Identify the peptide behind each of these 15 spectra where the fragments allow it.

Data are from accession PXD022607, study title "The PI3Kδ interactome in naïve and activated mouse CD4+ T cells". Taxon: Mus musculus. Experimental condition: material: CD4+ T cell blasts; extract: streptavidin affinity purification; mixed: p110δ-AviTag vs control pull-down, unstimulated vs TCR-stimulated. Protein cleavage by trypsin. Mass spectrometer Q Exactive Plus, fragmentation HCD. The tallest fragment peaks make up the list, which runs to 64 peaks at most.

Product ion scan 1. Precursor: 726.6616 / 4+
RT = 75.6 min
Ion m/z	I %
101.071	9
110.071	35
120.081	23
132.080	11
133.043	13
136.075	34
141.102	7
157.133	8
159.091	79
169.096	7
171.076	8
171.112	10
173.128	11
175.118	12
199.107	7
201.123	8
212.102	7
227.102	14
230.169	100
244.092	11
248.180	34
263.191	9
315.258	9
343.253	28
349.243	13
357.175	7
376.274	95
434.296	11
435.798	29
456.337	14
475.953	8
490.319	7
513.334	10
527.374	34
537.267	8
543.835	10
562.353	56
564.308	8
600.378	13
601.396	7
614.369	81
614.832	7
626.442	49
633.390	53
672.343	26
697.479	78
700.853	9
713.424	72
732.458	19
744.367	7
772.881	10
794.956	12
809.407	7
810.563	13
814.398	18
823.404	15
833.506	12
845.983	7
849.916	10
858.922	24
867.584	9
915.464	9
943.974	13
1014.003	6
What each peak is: 376.274 -> y(1) +K(tmt); 513.334 -> y(2) +H; 435.798 -> y(3)++ +K(tmt); 543.835 -> y(5)++ +TD; 600.378 -> y(6)++ +L; 713.424 -> y(8)++ +PE; 475.953 -> y(8)+++; 794.956 -> y(9)++ +Y; 343.253 -> b(1) +(tmt)-L; 456.337 -> b(2) +L; 527.374 -> b(3) +A; 626.442 -> b(4) +V; 697.479 -> b(5) +A; 810.563 -> b(6) +I; 867.584 -> b(7) +G; 315.258 -> a(1); 244.092 -> int GAD; 357.175 -> int IGAD; 110.071 -> immonium H; 133.043 -> immonium C(cam); 136.075 -> immonium Y; 230.169 -> intact tag
What it could be: {"(tmt)-LLAVAIGADC(cam)TYPELTDK(tmt)HK(tmt) isolated at M+1": "high"}
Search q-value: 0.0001; Protein's organism: Mus musculus; Residues the ladder does not order: A8-T11, P13-E14, T16-D17

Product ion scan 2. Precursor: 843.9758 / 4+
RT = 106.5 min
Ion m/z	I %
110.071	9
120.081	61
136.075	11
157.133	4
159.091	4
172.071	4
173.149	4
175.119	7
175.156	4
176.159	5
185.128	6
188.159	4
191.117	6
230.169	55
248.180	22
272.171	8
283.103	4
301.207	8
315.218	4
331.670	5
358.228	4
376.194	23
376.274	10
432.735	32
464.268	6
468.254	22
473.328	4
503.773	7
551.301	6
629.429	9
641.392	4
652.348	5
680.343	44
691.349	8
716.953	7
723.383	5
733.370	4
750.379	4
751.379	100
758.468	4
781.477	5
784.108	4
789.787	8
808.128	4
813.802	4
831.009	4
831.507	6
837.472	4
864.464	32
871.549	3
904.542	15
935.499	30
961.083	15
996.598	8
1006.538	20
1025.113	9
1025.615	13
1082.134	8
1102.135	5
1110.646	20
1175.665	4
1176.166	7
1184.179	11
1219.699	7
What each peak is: 175.119 -> y(1) +R; 272.171 -> y(2) +P; 629.429 -> y(3) +K(tmt); 315.218 -> y(3)++; 758.468 -> y(4) +E; 871.549 -> y(5) +I; 781.477 -> y(8)++ +E(cam)K(tmt)F; 831.009 -> y(9)++ +V; 904.542 -> y(10)++ +F; 961.083 -> y(11)++ +L; 996.598 -> y(12)++ +A; 1025.113 -> y(13)++ +G; 1082.134 -> y(14)++ +N; 1110.646 -> y(15)++ +G; 1184.179 -> y(16)++ +F; 789.787 -> y(16)+++; 1219.699 -> y(17)++ +A; 301.207 -> b(1) +(tmt)-A; 464.268 -> b(2) +Y; 551.301 -> b(3) +S; 680.343 -> b(4) +E; 751.379 -> b(5) +A; 864.464 -> b(6) +L; 935.499 -> b(7) +A; 1006.538 -> b(8) +A; 1102.135 -> y(15)-NH3++; 1175.665 -> y(16)-NH3++; 733.370 -> b(5)-H2O; 652.348 -> a(4); 723.383 -> a(5); 157.133 -> int AL-CO; 172.071 -> int GN; 185.128 -> int AL; 120.081 -> immonium F; 136.075 -> immonium Y; 230.169 -> intact tag; 831.507 -> y(9)++ isotope; 1025.615 -> y(13)++ isotope; 1176.166 -> y(16)-NH3++ isotope
What it could be: {"(tmt)-AYSEALAAFGNGALFVE(cam)K(tmt)FIEK(tmt)PR": "low", "(tmt)-AYSEALAAFGNGALFVEK(tmt)FIE(cam)K(tmt)PR": "very low"}

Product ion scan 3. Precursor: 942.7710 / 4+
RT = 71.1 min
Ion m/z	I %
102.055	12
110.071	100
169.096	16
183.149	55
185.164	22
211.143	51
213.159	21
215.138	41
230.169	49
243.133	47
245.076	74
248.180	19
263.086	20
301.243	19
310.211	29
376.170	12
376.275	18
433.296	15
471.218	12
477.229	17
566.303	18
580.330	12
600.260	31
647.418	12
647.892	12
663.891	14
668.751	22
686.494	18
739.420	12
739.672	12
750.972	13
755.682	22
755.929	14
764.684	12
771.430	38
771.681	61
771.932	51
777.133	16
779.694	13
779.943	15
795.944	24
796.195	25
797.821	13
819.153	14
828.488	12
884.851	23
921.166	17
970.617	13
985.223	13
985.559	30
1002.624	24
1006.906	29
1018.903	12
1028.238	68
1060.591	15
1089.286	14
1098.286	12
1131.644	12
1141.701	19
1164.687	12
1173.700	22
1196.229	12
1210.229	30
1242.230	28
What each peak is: 263.086 -> y(2) +ED; 376.170 -> y(3) +L; 686.494 -> b(2) +(tmt)-VK(tmt); 750.972 -> b(9)++; 1002.624 -> b(14)++; 668.751 -> b(14)+++; 1173.700 -> b(18)++; 1242.230 -> b(19)++ +H; 828.488 -> b(19)+++; 985.223 -> b(24)+++; 1028.238 -> b(25)+++ +E; 1060.591 -> b(26)+++ +P; 1098.286 -> b(27)+++ +I; 245.076 -> y(2)-H2O; 1164.687 -> b(18)-H2O++; 301.243 -> a(1); 310.211 -> int VPL; 471.218 -> int PASTN; 600.260 -> int PASTNE; 102.055 -> immonium E; 110.071 -> immonium H; 230.169 -> intact tag; 985.559 -> b(24)+++ isotope
What it could be: {"(tmt)-VK(tmt)PTLM(ox)TVRPPVPLPASSHPASTNEPIVLED isolated at M+1": "medium", "(tmt)-VK(tmt)PTLM(ox)TVRPPVPLPASSHPASTN(deam)EPIVLED": "very low"}
Protein's organism: Mus musculus

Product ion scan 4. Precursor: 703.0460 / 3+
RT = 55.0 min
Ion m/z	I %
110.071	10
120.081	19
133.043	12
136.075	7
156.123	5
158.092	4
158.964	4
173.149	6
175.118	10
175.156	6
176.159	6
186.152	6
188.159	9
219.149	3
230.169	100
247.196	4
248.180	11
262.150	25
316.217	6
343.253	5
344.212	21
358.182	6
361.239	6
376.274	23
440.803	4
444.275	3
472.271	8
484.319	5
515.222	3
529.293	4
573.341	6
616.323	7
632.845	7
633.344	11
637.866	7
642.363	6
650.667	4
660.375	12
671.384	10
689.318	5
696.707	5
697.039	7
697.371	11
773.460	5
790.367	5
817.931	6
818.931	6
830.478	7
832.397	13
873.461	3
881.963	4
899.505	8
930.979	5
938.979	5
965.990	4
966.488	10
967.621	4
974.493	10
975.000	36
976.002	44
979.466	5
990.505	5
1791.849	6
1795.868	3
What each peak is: 376.274 -> y(1) +K(tmt); 440.803 -> y(3)++ +FK(tmt); 484.319 -> y(4)++ +S; 637.866 -> y(6)++ +FC(cam); 817.931 -> y(10)++; 881.963 -> y(11)++ +Q; 344.212 -> b(1) +(tmt)-N; 472.271 -> b(2) +Q; 529.293 -> b(3) +G; 616.323 -> b(4) +S; 832.397 -> b(6) +SE; 979.466 -> b(7) +F; 316.217 -> a(1); 444.275 -> a(2); 696.707 -> precursor-H2O+++; 697.039 -> precursor-NH3+++; 120.081 -> immonium F; 133.043 -> immonium C(cam); 230.169 -> intact tag; 697.371 -> precursor-NH3+++ isotope
What it could be: {"(tmt)-NQGSSEFC(cam)SFK(tmt)K(tmt) isolated at M+1": "high"}
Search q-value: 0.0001; Protein's organism: Mus musculus; Residues the ladder does not order: S5-E6, F10-K11

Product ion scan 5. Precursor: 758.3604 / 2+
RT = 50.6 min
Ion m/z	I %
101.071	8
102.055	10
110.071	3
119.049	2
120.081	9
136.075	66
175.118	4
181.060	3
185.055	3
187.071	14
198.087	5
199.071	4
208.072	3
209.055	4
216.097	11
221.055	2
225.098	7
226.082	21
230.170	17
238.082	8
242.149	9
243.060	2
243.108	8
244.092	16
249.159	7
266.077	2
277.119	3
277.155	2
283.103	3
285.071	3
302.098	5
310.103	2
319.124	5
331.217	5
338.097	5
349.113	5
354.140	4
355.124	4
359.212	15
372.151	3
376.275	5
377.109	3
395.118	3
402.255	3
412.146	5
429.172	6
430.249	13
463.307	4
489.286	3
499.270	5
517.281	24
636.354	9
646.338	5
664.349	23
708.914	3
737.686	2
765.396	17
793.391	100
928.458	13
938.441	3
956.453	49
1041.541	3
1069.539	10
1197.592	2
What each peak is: 319.124 -> y(3) +NEG; 359.212 -> b(1) +(tmt)-E; 430.249 -> b(2) +A; 517.281 -> b(3) +S; 664.349 -> b(4) +F; 793.391 -> b(5) +E; 956.453 -> b(6) +Y; 1069.539 -> b(7) +L; 1197.592 -> b(8) +Q; 187.071 -> y(2)-H2O; 302.098 -> y(3)-NH3; 429.172 -> y(4)-H2O; 499.270 -> b(3)-H2O; 646.338 -> b(4)-H2O; 938.441 -> b(6)-H2O; 331.217 -> a(1); 402.255 -> a(2); 489.286 -> a(3); 636.354 -> a(4); 765.396 -> a(5); 928.458 -> a(6); 1041.541 -> a(7); 216.097 -> int NE-CO; 226.082 -> int NE-H2O; 242.149 -> int LQ; 243.108 -> int QN; 244.092 -> int NE; 249.159 -> int YL-CO; 277.119 -> int FE; 277.155 -> int YL; 354.140 -> int QNE-H2O; 372.151 -> int QNE; 101.071 -> immonium Q; 102.055 -> immonium E; 120.081 -> immonium F; 136.075 -> immonium Y; 230.170 -> intact tag
What it could be: {"(tmt)-EASFEYLQNEG": "high"}
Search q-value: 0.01; Peptide ends: one end was not made by the enzyme; Residues the ladder does not order: N9-G11

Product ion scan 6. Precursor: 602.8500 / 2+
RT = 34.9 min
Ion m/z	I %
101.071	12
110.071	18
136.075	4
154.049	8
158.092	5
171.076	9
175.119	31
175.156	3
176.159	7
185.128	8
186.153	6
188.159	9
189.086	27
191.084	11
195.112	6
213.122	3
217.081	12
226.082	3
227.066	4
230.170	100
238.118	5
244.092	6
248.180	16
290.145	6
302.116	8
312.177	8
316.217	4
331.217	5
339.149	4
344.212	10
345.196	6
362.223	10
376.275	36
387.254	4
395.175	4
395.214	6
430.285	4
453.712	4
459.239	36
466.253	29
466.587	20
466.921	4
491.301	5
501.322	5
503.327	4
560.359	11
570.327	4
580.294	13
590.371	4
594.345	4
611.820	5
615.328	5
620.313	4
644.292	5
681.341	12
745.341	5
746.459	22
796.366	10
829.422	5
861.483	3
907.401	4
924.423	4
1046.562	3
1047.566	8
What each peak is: 376.275 -> y(1) +K(tmt); 491.301 -> y(2) +D; 590.371 -> y(3) +V; 746.459 -> y(5) +GV; 861.483 -> y(6) +N(deam); 344.212 -> b(1) +(tmt)-N; 459.239 -> b(2) +N(deam); 615.328 -> b(4) +GV; 829.422 -> b(6) +VD; 316.217 -> a(1); 230.170 -> intact tag
What it could be: {"(tmt)-NN(deam)GVVDK(tmt)": "high"}
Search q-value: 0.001; Protein's organism: Mus musculus; Residues the ladder does not order: G3-V4

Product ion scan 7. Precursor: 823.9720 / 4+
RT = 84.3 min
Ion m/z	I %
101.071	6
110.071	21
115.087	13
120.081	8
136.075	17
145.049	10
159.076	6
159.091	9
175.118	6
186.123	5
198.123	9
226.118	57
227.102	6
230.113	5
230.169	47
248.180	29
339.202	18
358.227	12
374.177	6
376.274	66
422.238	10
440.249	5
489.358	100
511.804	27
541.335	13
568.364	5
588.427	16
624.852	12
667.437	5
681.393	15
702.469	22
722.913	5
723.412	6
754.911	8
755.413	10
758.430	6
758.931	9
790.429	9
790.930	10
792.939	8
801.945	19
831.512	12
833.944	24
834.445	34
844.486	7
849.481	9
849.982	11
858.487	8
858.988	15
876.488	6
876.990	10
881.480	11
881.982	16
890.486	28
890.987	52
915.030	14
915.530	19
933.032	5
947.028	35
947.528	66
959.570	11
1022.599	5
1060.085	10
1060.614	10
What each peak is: 376.274 -> y(1) +K(tmt); 489.358 -> y(2) +L; 588.427 -> y(3) +V; 702.469 -> y(4) +N; 831.512 -> y(5) +E; 959.570 -> y(7) +GA; 1060.614 -> y(8) +T; 1022.599 -> b(5); 511.804 -> b(5)++; 624.852 -> b(7)++ +PE; 681.393 -> b(8)++ +L; 754.911 -> b(9)++ +M(ox); 790.429 -> b(10)++ +A; 833.944 -> b(11)++ +S; 890.486 -> b(12)++ +L; 947.028 -> b(13)++ +L; 881.480 -> b(12)-H2O++; 230.113 -> int TGA; 339.202 -> int LPQ; 440.249 -> int PQLT; 101.071 -> immonium Q; 120.081 -> immonium F; 230.169 -> intact tag; 755.413 -> b(9)++ isotope; 790.930 -> b(10)++ isotope; 834.445 -> b(11)++ isotope; 881.982 -> b(12)-H2O++ isotope; 890.987 -> b(12)++ isotope; 947.528 -> b(13)++ isotope
What it could be: {"(tmt)-SNFSK(tmt)PELM(ox)ASLLPQLTGAENVLK(tmt) isolated at M+2": "high"}
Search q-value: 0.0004; Protein's organism: Mus musculus; Residues the ladder does not order: S1-K5, P6-E7, P14-L16, G18-A19

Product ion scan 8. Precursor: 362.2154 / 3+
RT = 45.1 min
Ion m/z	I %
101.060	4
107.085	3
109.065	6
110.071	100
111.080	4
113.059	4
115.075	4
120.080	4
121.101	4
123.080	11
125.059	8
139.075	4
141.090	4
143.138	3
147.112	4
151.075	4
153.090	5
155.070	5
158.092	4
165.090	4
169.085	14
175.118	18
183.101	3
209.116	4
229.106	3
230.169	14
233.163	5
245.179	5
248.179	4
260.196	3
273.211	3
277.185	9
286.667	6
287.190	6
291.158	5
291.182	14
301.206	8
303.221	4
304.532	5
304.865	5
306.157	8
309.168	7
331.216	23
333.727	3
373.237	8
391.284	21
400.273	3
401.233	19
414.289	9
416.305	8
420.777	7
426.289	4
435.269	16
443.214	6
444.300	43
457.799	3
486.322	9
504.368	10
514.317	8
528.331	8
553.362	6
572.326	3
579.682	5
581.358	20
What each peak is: 175.118 -> y(1) +R; 306.157 -> y(2) +M; 443.214 -> y(3) +H; 301.206 -> b(1) +(tmt)-A; 414.289 -> b(2) +L; 528.331 -> b(3) +N; 158.092 -> y(1)-NH3; 273.211 -> a(1); 110.071 -> immonium H; 230.169 -> intact tag
What it could be: {"(tmt)-ALNLHMR isolated at M+1": "medium"}

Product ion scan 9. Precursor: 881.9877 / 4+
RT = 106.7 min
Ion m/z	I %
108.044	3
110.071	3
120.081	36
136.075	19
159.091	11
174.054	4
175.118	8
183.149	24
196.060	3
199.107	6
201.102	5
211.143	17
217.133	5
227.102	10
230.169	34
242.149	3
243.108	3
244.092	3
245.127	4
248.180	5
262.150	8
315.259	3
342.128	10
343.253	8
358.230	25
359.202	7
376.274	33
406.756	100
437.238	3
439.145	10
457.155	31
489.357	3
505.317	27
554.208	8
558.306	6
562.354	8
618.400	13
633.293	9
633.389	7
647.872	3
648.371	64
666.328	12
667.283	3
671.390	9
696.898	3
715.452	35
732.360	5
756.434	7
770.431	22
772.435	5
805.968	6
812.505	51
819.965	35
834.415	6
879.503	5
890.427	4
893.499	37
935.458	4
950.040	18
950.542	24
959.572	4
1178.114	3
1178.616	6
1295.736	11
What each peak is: 376.274 -> y(1) +K(tmt); 505.317 -> y(2) +E; 618.400 -> y(3) +I; 715.452 -> y(4) +P; 358.230 -> y(4)++; 812.505 -> y(5) +P; 406.756 -> y(5)++; 959.572 -> y(6) +F; 343.253 -> b(1) +(tmt)-L; 1295.736 -> b(7); 648.371 -> b(7)++; 696.898 -> b(8)++ +P; 770.431 -> b(9)++ +F; 819.965 -> b(10)++ +V; 893.499 -> b(11)++ +F; 950.040 -> b(12)++ +I; 1178.114 -> b(16)++; 315.259 -> a(1); 183.149 -> int IP-CO; 199.107 -> int PE-CO; 211.143 -> int IP; 217.133 -> int PF-CO; 227.102 -> int PE; 245.127 -> int PF; 342.128 -> int EDP; 437.238 -> int PPIE; 457.155 -> int PEDD; 554.208 -> int PEDDP; 562.354 -> int GFK(tmt); 120.081 -> immonium F; 230.169 -> intact tag; 950.542 -> b(12)++ isotope; 1178.616 -> b(16)++ isotope
What it could be: {"(tmt)-LFGFK(tmt)EDPFVFIPEDDPLFPPIEK(tmt) isolated at M+1": "high"}
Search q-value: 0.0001; Protein's organism: Mus musculus; Residues the ladder does not order: F2-D7, P13-D16, P17-L18

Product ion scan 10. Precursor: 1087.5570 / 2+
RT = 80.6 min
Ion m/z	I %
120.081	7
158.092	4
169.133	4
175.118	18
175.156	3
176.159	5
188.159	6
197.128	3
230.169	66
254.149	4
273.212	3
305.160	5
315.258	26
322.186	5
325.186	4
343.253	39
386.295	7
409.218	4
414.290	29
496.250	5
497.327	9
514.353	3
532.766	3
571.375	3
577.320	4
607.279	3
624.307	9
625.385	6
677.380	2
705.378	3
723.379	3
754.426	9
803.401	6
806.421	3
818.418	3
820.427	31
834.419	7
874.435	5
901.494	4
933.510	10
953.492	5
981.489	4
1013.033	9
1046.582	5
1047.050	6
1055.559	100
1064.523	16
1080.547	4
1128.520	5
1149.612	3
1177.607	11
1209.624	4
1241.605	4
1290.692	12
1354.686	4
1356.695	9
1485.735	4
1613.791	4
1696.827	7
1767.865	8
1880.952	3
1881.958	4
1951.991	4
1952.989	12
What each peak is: 175.118 -> y(1) +R; 322.186 -> y(2) +F; 409.218 -> y(3) +S; 496.250 -> y(4) +S; 624.307 -> y(6) +GA; 723.379 -> y(7) +V; 820.427 -> y(8) +P; 933.510 -> y(9) +L; 1209.624 -> y(11) +M(diox)I; 1356.695 -> y(12) +F; 1485.735 -> y(13) +E; 1613.791 -> y(14) +Q; 343.253 -> b(1) +(tmt)-L; 414.290 -> b(2) +A; 818.418 -> b(5) +M(ox)QE; 1128.520 -> b(7) +FM(diox); 1241.605 -> b(8) +I; 1354.686 -> b(9) +L; 158.092 -> y(1)-NH3; 305.160 -> y(2)-NH3; 607.279 -> y(6)-NH3; 803.401 -> y(8)-NH3; 1696.827 -> y(15)-CH4SO; 1767.865 -> y(16)-CH4SO; 497.327 -> b(3)-CH4SO; 625.385 -> b(4)-CH4SO; 754.426 -> b(5)-CH4SO; 901.494 -> b(6)-CH4SO; 1064.523 -> b(7)-CH4SO; 1177.607 -> b(8)-CH4SO; 1290.692 -> b(9)-CH4SO; 315.258 -> a(1); 386.295 -> a(2); 1055.559 -> precursor-CH4SO++; 169.133 -> int PV-CO; 197.128 -> int PV; 254.149 -> int PVG; 325.186 -> int PVGA; 120.081 -> immonium F; 230.169 -> intact tag
What it could be: {"(tmt)-LAM(ox)QEFM(diox)ILPVGASSFR": "fairly high"}
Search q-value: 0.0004; Residues the ladder does not order: G12-A13

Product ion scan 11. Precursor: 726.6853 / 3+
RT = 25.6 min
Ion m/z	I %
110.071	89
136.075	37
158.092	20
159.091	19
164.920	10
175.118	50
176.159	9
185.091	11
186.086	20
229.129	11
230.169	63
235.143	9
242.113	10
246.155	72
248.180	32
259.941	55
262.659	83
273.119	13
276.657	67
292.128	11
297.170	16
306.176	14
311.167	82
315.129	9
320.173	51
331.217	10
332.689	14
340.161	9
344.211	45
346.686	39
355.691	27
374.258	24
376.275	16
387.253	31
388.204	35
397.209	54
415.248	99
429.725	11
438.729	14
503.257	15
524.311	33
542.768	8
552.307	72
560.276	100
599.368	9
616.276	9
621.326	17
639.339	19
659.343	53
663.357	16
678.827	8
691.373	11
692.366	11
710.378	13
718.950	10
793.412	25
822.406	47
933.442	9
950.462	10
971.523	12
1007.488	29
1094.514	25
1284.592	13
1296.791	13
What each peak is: 175.118 -> y(1) +R; 246.155 -> y(2) +A; 503.257 -> y(5) +GAE; 560.276 -> y(6) +G; 659.343 -> y(7) +V; 822.406 -> y(8) +Y; 950.462 -> y(9) +Q; 1007.488 -> y(10) +G; 1094.514 -> y(11) +S; 344.211 -> b(1) +(tmt)-N; 415.248 -> b(2) +A; 552.307 -> b(3) +H; 276.657 -> b(3)++; 639.339 -> b(4) +S; 320.173 -> b(4)++; 710.378 -> b(5) +A; 355.691 -> b(5)++; 542.768 -> b(8)++ +STW; 678.827 -> b(11)++ +SGQ; 158.092 -> y(1)-NH3; 229.129 -> y(2)-NH3; 933.442 -> y(9)-NH3; 621.326 -> b(4)-H2O; 311.167 -> b(4)-H2O++; 692.366 -> b(5)-H2O; 346.686 -> b(5)-H2O++; 387.253 -> a(2); 524.311 -> a(3); 186.086 -> int GQ; 273.119 -> int SGQ; 292.128 -> int QY; 315.129 -> int GGAE; 110.071 -> immonium H; 136.075 -> immonium Y; 159.091 -> immonium W; 230.169 -> intact tag
What it could be: {"(tmt)-NAHSASTWSGQYVGGAEAR": "medium"}

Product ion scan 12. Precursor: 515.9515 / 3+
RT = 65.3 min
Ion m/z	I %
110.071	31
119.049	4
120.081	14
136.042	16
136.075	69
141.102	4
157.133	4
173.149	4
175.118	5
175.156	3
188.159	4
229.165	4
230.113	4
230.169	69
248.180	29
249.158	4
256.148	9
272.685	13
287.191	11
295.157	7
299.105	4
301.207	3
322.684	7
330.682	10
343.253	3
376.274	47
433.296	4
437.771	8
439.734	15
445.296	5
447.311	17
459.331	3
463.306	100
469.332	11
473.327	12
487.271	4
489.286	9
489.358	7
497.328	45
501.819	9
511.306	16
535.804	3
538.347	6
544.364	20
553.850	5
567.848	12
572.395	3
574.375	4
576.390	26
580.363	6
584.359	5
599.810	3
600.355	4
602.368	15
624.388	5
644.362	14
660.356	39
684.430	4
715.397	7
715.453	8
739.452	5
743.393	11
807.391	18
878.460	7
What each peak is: 376.274 -> y(1) +K(tmt); 463.306 -> y(2) +S; 576.390 -> y(3) +I; 739.452 -> y(4) +Y; 287.191 -> b(1) +(tmt)-G; 497.328 -> b(3) +PL; 660.356 -> b(4) +M(diox); 807.391 -> b(5) +M(ox); 445.296 -> y(2)-H2O; 743.393 -> b(5)-CH4SO; 469.332 -> a(3); 136.075 -> immonium Y; 230.169 -> intact tag
What it could be: {"(tmt)-GPLM(diox)M(ox)YISK(tmt)": "fairly high"}
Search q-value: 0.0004; Protein's organism: Mus musculus; Residues the ladder does not order: P2-L3

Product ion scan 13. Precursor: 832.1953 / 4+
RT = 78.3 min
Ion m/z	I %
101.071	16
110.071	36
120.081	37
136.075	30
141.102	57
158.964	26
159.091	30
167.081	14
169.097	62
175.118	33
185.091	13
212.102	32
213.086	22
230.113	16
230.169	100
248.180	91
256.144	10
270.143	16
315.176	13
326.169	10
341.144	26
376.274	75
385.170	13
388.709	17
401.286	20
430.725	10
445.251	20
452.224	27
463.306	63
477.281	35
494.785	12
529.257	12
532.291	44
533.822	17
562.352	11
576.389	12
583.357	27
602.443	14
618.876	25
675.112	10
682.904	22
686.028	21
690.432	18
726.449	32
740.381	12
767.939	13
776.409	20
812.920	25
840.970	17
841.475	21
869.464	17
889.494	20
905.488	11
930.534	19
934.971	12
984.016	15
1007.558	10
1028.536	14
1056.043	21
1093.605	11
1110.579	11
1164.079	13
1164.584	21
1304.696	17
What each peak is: 175.118 -> y(1) +R; 401.286 -> y(3) +LL; 726.449 -> y(6) +PLD; 930.534 -> y(8) +GF; 1093.605 -> y(9) +Y; 1304.696 -> y(11) +PN; 477.281 -> b(4)++; 533.822 -> b(5)++ +L; 583.357 -> b(6)++ +V; 618.876 -> b(7)++ +A; 682.904 -> b(8)++ +Q; 840.970 -> b(11)++ +TSQ; 889.494 -> b(12)++ +P; 767.939 -> b(10)-H2O++; 326.169 -> int PLD; 341.144 -> int QPD; 101.071 -> immonium Q; 110.071 -> immonium H; 120.081 -> immonium F; 136.075 -> immonium Y; 230.169 -> intact tag; 841.475 -> b(11)++ isotope
What it could be: {"(tmt)-HNK(tmt)DLVAQTSQPDQPNYGFPLDLLR isolated at M+1": "fairly high"}
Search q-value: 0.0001; Protein's organism: Mus musculus; Residues the ladder does not order: H1-D4, T9-Q11, D13-Q14, P15-N16, G18-F19, P20-D22

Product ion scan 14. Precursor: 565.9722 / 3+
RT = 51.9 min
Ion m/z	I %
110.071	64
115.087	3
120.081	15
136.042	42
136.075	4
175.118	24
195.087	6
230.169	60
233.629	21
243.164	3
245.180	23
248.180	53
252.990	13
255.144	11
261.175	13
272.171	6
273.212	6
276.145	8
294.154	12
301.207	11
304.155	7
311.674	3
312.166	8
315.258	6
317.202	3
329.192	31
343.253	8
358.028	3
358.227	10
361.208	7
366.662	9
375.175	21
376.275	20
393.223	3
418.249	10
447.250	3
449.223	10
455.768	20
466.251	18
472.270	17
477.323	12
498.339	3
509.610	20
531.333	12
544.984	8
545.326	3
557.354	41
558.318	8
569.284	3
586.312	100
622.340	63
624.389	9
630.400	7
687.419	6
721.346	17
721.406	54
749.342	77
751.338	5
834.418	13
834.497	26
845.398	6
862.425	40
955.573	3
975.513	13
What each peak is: 175.118 -> y(1) +R; 272.171 -> y(2) +P; 329.192 -> y(3) +G; 466.251 -> y(4) +H; 233.629 -> y(4)++; 622.340 -> y(6) +GV; 311.674 -> y(6)++; 721.406 -> y(7) +V; 361.208 -> y(7)++; 834.497 -> y(8) +L; 301.207 -> b(1) +(tmt)-A; 358.227 -> b(2) +G; 472.270 -> b(3) +N; 586.312 -> b(4) +N; 749.342 -> b(5) +M(diox); 862.425 -> b(6) +L; 975.513 -> b(7) +L; 255.144 -> y(2)-NH3; 312.166 -> y(3)-NH3; 449.223 -> y(4)-NH3; 569.284 -> b(4)-NH3; 845.398 -> b(6)-NH3; 273.212 -> a(1); 558.318 -> a(4); 721.346 -> a(5); 195.087 -> int HG; 294.154 -> int GVH; 393.223 -> int VGVH; 110.071 -> immonium H; 230.169 -> intact tag
What it could be: {"(tmt)-AGNNM(diox)LLVGVHGPR": "fairly high"}
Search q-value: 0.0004; Protein's organism: Mus musculus; Residues the ladder does not order: G9-V10

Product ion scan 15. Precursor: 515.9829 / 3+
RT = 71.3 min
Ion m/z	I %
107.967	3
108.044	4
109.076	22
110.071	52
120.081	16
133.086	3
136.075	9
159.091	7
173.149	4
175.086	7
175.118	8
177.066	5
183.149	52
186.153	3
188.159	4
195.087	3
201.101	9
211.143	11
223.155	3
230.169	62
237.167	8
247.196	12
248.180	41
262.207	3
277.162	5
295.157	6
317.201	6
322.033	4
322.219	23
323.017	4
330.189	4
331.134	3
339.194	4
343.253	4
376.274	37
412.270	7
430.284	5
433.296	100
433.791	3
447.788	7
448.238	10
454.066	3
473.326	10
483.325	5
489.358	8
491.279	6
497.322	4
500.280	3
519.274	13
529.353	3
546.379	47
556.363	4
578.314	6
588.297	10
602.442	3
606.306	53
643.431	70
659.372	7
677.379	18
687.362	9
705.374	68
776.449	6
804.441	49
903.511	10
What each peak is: 376.274 -> y(1) +K(tmt); 433.296 -> y(2) +G; 546.379 -> y(3) +L; 643.431 -> y(4) +P; 322.219 -> y(4)++; 448.238 -> b(1) +(tmt)-W(diox); 519.274 -> b(2) +A; 606.306 -> b(3) +S; 705.374 -> b(4) +V; 804.441 -> b(5) +V; 903.511 -> b(6) +V; 529.353 -> y(3)-NH3; 588.297 -> b(3)-H2O; 687.362 -> b(4)-H2O; 491.279 -> a(2); 578.314 -> a(3); 677.379 -> a(4); 776.449 -> a(5); 183.149 -> int PL-CO; 211.143 -> int PL; 159.091 -> immonium W; 230.169 -> intact tag
What it could be: {"(tmt)-W(diox)ASVVVPLGK(tmt)": "fairly high"}
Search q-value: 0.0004; Residues the ladder does not order: none